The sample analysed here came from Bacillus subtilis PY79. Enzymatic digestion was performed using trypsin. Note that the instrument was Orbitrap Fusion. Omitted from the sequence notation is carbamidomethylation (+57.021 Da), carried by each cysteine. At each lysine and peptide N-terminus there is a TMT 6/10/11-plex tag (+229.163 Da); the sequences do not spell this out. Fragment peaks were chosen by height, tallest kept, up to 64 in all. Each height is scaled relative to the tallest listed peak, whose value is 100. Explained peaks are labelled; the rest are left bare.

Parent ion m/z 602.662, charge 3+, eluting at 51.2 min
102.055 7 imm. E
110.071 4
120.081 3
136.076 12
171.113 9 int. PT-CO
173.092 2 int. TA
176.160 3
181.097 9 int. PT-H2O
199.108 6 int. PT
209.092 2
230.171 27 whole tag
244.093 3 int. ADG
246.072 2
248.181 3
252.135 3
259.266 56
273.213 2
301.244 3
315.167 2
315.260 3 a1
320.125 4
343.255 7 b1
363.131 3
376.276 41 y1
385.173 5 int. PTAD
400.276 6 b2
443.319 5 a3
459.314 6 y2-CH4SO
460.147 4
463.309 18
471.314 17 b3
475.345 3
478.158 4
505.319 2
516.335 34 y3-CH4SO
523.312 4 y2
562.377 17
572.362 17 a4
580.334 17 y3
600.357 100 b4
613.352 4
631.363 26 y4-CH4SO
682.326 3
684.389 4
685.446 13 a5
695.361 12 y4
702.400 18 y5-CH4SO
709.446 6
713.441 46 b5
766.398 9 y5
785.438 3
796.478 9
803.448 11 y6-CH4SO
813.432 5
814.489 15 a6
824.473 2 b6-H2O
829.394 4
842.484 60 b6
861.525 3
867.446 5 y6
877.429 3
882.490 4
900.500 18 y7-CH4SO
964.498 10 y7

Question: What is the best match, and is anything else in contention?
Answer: LGAEIEPTADGM(+15.99)K (99%)

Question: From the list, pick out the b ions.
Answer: b1, b2, b3, b4, b5 and b6.

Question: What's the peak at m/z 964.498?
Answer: The peak at m/z 964.498 belongs to y7, i.e. the last 7 residues (PTADGMK), charge 1+.

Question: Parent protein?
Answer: 3-phosphoshikimate 1-carboxyvinyltransferase (aroA, P20691), residues 354 to 366.